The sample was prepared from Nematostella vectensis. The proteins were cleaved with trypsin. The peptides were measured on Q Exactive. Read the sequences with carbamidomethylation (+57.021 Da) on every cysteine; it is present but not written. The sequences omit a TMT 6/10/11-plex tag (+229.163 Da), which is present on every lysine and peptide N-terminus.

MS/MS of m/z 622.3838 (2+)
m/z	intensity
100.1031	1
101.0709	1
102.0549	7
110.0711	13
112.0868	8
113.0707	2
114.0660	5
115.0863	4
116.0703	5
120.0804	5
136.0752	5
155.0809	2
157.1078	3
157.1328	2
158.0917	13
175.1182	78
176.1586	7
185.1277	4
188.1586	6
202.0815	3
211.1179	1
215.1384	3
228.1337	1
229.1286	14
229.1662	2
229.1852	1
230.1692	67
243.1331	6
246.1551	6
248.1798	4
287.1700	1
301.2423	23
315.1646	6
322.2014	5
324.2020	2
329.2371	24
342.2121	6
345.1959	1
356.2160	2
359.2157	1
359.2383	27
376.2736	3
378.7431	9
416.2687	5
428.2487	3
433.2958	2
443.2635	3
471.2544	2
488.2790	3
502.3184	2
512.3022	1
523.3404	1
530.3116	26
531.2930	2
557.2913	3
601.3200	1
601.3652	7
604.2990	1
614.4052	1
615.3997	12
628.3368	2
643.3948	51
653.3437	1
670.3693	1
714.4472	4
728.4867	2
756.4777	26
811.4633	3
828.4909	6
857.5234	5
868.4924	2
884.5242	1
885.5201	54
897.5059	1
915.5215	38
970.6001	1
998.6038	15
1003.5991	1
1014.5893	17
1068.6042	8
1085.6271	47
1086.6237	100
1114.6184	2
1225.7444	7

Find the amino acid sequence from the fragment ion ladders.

The 2+ precursor at m/z 622.3838 corresponds to a neutral mass of 1242.753 Da.

y series from the C-terminal end, starting value H2O + H+ (19.018):
y1 175.1182: +156.1004 = R
y2 246.1551: +71.0369 = A
y3 359.2383: +113.0832 = L/I
y4 488.2790: +129.0407 = E
y5 601.3652: +113.0862 = L/I
y6 714.4472: +113.0820 = L/I
y7 828.4909: +114.0437 = N
y8 915.5215: +87.0306 = S
What remains between the final y ion and the whole peptide (MH+)? 328.24 = V with the terminal +229.16

Start at 1.007 (a proton) and follow the b series from the N-terminus:
b1 329.2371: +328.2298 = V with the terminal +229.16
b2 416.2687: +87.0316 = S
b3 530.3116: +114.0429 = N
b4 643.3948: +113.0832 = L/I
b5 756.4777: +113.0829 = L/I
b6 885.5201: +129.0424 = E
b7 998.6038: +113.0837 = L/I
From the final b ion to the whole peptide (MH+ minus water): 227.15 = possibly A + R, or L/I + N, or Q + V (order not shown)

It matches VSNIIELAR, which is 1242.750 Da by calculation. Caveat: nothing in these steps tells L from I.

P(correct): 99%
Peak identities:
E immonium	102.05
R-17 immonium	112.09
y1-18	157.11
int. LA-28	157.13
y1-17	158.09
y1	175.12
int. LA	185.13
int. SN	202.08
int. IE-28	215.14
int. NI	228.13
y2-17	229.13
cleaved tag	230.17
int. IE	243.13
y2	246.16
a1	301.24
int. SNI	315.16
b1	329.24
y3-17	342.21
int. IIE	356.22
y3	359.24
b2	416.27
int. SNII	428.25
y4-17	471.25
y4	488.28
a3	502.32
b3-18	512.30
b3	530.31
y5	601.37
a4	615.40
b4	643.39
y6	714.45
a5	728.49
b5	756.48
y7-17	811.46
y7	828.49
a6	857.52
b6-17	868.49
b6	885.52
y8-18	897.51
y8	915.52
b7	998.60